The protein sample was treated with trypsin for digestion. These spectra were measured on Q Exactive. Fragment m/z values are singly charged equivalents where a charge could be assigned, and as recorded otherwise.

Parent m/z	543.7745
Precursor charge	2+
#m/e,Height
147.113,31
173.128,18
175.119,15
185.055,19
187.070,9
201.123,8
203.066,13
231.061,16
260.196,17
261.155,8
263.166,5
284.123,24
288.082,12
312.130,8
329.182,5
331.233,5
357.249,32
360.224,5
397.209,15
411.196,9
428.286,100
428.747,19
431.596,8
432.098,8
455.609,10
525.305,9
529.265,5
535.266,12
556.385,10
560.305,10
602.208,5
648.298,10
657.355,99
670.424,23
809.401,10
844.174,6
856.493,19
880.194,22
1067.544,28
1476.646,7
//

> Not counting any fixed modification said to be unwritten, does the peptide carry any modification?
No, nothing to report.

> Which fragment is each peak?
357.249  y3
147.113  y1
670.424  y6
428.747  y8^2
856.493  y8
260.196  y2
231.061  b2
203.066  a2
535.266  parent-NH3^2
288.082  b3
556.385  y5
602.208  b6

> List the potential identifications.
DDGENAKPIK (near certain, 99%)

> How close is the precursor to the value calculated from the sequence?
Theory gives m/z 543.7749; the error is then -0.8 ppm.

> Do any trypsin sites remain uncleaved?
Zero missed sites.